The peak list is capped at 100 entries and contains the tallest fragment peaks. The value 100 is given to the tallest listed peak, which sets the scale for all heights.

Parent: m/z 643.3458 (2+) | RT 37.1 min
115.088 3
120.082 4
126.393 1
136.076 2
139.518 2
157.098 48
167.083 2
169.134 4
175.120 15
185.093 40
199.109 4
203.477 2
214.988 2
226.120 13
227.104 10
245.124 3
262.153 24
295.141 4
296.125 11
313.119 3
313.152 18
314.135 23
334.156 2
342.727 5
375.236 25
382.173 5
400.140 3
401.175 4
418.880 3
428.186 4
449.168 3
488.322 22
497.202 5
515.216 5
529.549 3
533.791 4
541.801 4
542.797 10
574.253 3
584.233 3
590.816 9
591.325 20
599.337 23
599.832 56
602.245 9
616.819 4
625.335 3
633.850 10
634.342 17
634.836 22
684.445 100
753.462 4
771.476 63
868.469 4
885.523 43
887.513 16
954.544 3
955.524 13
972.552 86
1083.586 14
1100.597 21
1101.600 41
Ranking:
  SPQ(deam)SNSPVLLSR | near certain, 99%
Modifications: deamidation on Q3
Chemical formula: C54H92N16O20
Mass error: +7.5 ppm
Share of listed intensity explained: 79%
Bond coverage: 10 of 11
Organism: Homo sapiens
Order not shown by the fragments: P7-V8
Fragment matches: 684.445 y6; 972.552 y9; 771.476 y7; 599.832 y11^2; 157.098 a2; 885.523 y8; 1101.600 y10; 185.093 b2; 375.236 y3; 262.153 y2; 314.135 b3; 488.322 y4; 634.836 prec-NH3^2; 634.342 prec-H2O^2; 175.120 y1; 1083.586 y10-H2O; 955.524 y9-NH3; 296.125 b3-H2O; 227.104 internal-PQ(deam); 602.245 b6; 590.816 y11-H2O^2; 497.202 b5-H2O; 342.727 y6^2; 515.216 b5; 199.109 internal-PQ(deam)-CO; 401.175 b4; 753.462 y7-H2O; 954.544 y9-H2O; 574.253 a6; 584.233 b6-H2O; 245.124 y2-NH3; 167.083 b2-H2O

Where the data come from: Species sampled: Homo sapiens. Protein cleavage by trypsin. Fragmentation mode: HCD.